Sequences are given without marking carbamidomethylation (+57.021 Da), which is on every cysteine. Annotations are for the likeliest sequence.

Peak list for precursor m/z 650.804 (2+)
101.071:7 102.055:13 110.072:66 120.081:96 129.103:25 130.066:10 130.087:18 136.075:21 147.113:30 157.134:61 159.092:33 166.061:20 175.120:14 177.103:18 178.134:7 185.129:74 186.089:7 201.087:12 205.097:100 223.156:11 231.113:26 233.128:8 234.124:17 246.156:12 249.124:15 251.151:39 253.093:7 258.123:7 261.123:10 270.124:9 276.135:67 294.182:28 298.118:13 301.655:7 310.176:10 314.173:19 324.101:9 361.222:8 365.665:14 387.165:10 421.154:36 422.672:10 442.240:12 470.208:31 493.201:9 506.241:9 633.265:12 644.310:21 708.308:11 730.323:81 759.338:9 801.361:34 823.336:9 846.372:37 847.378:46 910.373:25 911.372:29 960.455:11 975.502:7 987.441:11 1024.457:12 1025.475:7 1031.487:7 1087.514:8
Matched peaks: 102.055: E immonium | 129.103: y1-H2O | 130.087: y1-NH3 | 136.075: Y immonium | 147.113: y1 | 157.134: a2 | 159.092: W immonium | 185.129: b2 | 310.176: y2 | 314.173: b3 | 365.665: y5^2 | 387.165: int. AEW | 421.154: int. PYC | 470.208: y3 | 633.265: y4 | 730.323: y5 | 801.361: y6 | 987.441: y7
Likeliest peptide: LAEWAPYCYK, 99%
Theoretical neutral mass: 1299.5958 Da
Bond coverage: 8 of 9
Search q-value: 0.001

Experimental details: The sample originates from Arabidopsis thaliana. Sample conditions: material: immunoprecipitated protein; extract: immunoprecipitation, tryptic digest. The digestion used trypsin. Acquired on Q Exactive HF with HCD.